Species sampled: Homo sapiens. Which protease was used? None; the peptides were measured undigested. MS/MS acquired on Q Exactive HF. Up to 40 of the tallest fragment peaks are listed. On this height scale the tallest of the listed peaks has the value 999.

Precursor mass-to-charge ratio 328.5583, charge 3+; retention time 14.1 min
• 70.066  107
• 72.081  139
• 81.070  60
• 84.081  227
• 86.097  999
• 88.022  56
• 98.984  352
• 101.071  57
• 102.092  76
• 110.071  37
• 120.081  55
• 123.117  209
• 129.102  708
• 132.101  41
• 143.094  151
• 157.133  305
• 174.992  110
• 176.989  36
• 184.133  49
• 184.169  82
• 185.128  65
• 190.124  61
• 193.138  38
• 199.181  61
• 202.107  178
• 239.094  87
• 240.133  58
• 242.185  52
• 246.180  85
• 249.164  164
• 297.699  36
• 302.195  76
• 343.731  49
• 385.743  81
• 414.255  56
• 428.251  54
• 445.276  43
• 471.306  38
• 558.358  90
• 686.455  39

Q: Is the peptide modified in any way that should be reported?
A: No, nothing to report.

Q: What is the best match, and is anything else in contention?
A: ALLKLAQKV
Confidence: firm
Next best: none in contention

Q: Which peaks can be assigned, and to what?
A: {"immonium V": 72.08, "immonium K-NH3": 84.08, "immonium L/I": 86.10, "immonium Q": 101.07, "a2": 157.13, "b2": 185.13, "y2": 246.18, "y6++": 343.73, "y4-NH3": 428.25, "y4": 445.28, "y5": 558.36, "y6": 686.46}